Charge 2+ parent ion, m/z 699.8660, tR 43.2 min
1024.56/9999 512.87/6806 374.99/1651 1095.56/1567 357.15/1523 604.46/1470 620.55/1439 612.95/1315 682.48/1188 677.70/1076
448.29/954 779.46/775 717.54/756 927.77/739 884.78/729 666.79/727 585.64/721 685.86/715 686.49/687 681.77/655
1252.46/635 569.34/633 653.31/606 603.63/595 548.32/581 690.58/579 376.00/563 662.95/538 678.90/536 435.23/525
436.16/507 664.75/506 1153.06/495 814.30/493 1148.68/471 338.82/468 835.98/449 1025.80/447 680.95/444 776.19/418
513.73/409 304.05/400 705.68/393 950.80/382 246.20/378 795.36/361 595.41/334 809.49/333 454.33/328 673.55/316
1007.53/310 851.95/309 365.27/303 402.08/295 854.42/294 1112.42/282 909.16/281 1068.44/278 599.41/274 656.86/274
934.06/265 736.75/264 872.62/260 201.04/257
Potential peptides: {"SLPPAEAEKTAER": "favoured"}
Peak assignments: y2 (304.05), y3 (374.99), y5 (604.46), b2 (201.04), b6 (595.41), b8 (795.36), b10 (1024.56), b10^2+ (512.87), b11 (1095.56), b12^2+ (612.95), y3-H2O (357.15), b5-H2O (448.29), b10-NH3 (1007.53), y3 M+1 (376.00)

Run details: Taxonomy: Homo sapiens. The sample: strain: RERF-LC-KJ; material: cells; health: lung adenocarcinoma. Proteins were subjected to digestion with trypsin. Instrument used: LTQ Orbitrap. Fragmentation used: CID. The fragment scans are low resolution (about ±0.5 m/z).